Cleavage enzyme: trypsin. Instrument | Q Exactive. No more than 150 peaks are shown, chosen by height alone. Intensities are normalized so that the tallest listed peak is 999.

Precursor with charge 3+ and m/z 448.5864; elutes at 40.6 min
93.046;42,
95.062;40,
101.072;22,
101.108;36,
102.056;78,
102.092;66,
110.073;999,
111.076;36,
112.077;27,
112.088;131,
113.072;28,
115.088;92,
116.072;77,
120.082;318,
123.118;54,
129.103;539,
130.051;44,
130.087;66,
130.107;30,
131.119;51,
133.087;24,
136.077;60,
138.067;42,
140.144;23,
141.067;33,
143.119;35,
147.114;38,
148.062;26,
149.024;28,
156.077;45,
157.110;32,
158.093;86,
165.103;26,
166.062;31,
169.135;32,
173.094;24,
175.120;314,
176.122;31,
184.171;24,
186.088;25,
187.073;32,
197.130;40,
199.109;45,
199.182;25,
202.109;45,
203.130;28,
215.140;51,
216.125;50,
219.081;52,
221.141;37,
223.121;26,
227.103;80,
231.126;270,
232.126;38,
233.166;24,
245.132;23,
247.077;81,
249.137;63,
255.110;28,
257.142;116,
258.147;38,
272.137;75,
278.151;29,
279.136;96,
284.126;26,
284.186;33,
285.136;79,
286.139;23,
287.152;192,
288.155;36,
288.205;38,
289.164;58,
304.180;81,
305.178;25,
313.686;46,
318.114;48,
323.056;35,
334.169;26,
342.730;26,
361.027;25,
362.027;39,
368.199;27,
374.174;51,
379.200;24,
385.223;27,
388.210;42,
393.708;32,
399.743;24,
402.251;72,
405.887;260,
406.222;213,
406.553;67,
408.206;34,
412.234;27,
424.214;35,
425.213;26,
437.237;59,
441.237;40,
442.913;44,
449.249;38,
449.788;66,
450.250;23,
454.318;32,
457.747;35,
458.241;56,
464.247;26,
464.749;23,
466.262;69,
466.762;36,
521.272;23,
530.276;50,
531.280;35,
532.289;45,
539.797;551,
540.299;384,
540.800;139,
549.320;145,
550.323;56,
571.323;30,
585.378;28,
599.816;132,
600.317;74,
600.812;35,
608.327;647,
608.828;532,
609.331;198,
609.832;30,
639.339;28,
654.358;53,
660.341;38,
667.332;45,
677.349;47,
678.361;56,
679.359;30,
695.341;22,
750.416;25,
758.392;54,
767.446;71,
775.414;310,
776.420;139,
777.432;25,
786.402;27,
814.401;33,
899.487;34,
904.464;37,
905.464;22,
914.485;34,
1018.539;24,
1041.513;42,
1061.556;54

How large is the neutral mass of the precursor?
1342.737 Da = 3 × (m/z − 1.00728).

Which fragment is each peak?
[(175.120, "y(1) +R"), (289.164, "y(2) +N"), (402.251, "y(3) +L"), (549.320, "y(4) +F"), (678.361, "y(5) +E"), (775.414, "y(6) +P"), (388.210, "y(6) 2+"), (466.262, "y(7) 2+ +R"), (539.797, "y(8) 2+ +F"), (608.327, "y(9) 2+ +H"), (405.887, "y(9) 3+"), (157.110, "y(1)-H2O"), (158.093, "y(1)-NH3"), (272.137, "y(2)-NH3"), (385.223, "y(3)-NH3"), (532.289, "y(4)-NH3"), (758.392, "y(6)-NH3"), (914.485, "y(7)-NH3"), (457.747, "y(7)-NH3 2+"), (1061.556, "y(8)-NH3"), (599.816, "y(9)-NH3 2+"), (249.137, "b(2)-NH3"), (101.108, "a(1)"), (442.913, "precursor-NH3 3+"), (199.109, "int PE-CO"), (227.103, "int PE"), (257.142, "int HF-CO"), (285.136, "int HF"), (304.180, "int FR"), (374.174, "int PEF"), (441.237, "int HFR"), (530.276, "int FRPE"), (102.056, "immonium E"), (110.073, "immonium H"), (112.088, "immonium R-NH3"), (120.082, "immonium F"), (111.076, "immonium H isotope"), (176.122, "y(1) isotope"), (258.147, "int HF-CO isotope"), (286.139, "int HF isotope"), (406.222, "y(9) 3+ isotope"), (406.553, "y(9) 3+ 2nd isotope"), (466.762, "y(7) 2+ isotope"), (531.280, "int FRPE isotope"), (540.299, "y(8) 2+ isotope"), (540.800, "y(8) 2+ 2nd isotope"), (550.323, "y(4) isotope"), (600.317, "y(9)-NH3 2+ isotope"), (608.828, "y(9) 2+ isotope"), (609.331, "y(9) 2+ 2nd isotope"), (609.832, "y(9) 2+ 3rd isotope"), (679.359, "y(5) isotope"), (776.420, "y(6) isotope")]

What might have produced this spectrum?
KHFRPEFLNR - 99%